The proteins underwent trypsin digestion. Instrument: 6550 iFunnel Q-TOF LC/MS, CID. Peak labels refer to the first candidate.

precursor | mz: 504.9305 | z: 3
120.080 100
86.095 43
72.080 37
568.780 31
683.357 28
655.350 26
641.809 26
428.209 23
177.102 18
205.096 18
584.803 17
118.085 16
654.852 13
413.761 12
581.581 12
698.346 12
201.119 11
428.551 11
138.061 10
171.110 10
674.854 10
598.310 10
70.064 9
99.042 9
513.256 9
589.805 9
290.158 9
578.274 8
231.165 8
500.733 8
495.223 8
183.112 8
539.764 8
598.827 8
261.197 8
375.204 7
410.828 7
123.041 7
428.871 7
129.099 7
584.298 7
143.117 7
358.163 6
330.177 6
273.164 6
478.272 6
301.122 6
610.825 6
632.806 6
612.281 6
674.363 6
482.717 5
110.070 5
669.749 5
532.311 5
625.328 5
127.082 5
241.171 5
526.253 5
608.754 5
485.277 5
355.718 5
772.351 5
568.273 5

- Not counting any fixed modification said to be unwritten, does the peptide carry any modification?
  No modification to report.

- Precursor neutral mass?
  A neutral mass of 1511.770 Da follows from (m/z − 1.00728) × 3.

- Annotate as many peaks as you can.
  y1 = 118.085 | y8(2+) = 513.256 | y10(2+) = 598.310 | y11(2+) = 654.852 | y12(2+) = 683.357 | b2 = 205.096 | b4 = 375.204 | b10(2+) = 584.298 | b11(2+) = 641.809 | b12(2+) = 698.346 | y12-H2O(2+) = 674.363 | b11-H2O(2+) = 632.806 | a2 = 177.102 | int GL-CO = 143.117 | int GL = 171.110 | imm V = 72.080 | imm L/I = 86.095 | imm H = 110.070 | imm F = 120.080

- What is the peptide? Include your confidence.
  FGLGLHLYHEDLV 99%